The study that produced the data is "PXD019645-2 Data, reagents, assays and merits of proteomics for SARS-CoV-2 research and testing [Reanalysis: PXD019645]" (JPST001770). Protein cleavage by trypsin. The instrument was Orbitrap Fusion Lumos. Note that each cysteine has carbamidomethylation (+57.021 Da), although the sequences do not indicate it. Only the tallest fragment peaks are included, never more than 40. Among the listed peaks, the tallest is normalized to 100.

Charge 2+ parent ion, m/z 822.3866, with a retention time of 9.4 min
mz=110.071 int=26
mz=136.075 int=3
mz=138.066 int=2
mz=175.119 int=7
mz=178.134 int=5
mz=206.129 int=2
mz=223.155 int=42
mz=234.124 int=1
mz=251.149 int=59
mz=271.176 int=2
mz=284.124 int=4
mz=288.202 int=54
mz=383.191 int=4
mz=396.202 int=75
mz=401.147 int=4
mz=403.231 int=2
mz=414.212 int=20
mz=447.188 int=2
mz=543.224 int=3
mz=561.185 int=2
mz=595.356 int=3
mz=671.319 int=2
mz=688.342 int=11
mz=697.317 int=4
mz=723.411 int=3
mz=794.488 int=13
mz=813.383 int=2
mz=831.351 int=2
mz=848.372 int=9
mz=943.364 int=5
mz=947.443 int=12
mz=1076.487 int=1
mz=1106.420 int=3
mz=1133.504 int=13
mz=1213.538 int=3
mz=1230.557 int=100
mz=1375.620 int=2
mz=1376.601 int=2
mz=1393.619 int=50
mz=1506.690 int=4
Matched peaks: [(1230.557, "y9"), (1393.619, "y10"), (697.317, "y10^2"), (251.149, "b2"), (414.212, "b3"), (1213.538, "y9-NH3"), (1375.620, "y10-H2O"), (1376.601, "y10-NH3"), (396.202, "b3-H2O"), (223.155, "a2"), (813.383, "parent-H2O^2"), (110.071, "H immonium"), (136.075, "Y immonium")]
Call: LHYQTYREM[Oxidation]CVK (0.60)
Measured neutral mass: 1642.759 Da